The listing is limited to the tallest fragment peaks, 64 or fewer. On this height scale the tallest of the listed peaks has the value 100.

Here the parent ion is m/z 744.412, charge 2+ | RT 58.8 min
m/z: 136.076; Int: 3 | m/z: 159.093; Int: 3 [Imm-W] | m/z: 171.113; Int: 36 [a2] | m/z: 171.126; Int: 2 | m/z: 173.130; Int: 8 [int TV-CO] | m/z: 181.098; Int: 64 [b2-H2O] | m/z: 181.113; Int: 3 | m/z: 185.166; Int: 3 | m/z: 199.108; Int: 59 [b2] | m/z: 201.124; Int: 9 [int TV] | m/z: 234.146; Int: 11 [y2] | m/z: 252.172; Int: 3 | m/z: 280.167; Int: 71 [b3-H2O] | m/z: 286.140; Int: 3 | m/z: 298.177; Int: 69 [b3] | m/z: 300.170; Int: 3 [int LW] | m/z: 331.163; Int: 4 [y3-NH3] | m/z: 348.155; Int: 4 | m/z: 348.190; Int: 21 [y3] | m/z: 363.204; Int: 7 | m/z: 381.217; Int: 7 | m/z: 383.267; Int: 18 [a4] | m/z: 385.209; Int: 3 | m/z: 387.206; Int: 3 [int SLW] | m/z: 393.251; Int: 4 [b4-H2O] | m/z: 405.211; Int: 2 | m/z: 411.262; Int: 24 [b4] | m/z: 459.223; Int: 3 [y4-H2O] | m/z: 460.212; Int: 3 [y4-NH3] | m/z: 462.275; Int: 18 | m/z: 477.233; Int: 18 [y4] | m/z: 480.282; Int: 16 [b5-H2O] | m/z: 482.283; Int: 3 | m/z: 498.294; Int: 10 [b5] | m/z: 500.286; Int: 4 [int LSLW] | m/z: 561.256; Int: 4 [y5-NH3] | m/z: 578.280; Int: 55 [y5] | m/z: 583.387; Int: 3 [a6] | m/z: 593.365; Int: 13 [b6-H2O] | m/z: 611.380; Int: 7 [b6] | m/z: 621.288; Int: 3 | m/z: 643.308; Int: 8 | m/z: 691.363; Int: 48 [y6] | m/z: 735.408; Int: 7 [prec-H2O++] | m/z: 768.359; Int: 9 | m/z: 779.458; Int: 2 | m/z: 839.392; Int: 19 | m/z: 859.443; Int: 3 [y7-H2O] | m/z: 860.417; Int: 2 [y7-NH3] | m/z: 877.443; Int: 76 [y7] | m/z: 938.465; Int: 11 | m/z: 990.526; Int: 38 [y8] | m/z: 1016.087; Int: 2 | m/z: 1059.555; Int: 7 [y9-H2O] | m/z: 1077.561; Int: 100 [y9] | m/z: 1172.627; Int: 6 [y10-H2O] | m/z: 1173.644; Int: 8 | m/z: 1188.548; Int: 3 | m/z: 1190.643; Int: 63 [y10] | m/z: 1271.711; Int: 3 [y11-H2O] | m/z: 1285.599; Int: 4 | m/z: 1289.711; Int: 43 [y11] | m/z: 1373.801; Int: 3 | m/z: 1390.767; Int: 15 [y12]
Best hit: PTVLSLWLTENSK
Est. probability: 0.99
Molecular formula: C68H110N16O21
Calculated mass: 1486.8031 Da
Matched intensity: 88%
Backbone bonds with an ion: 11 of 12
Order not shown by the fragments: S12-K13

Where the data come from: Sampled organism(s): Homo sapiens. Frag. method: HCD.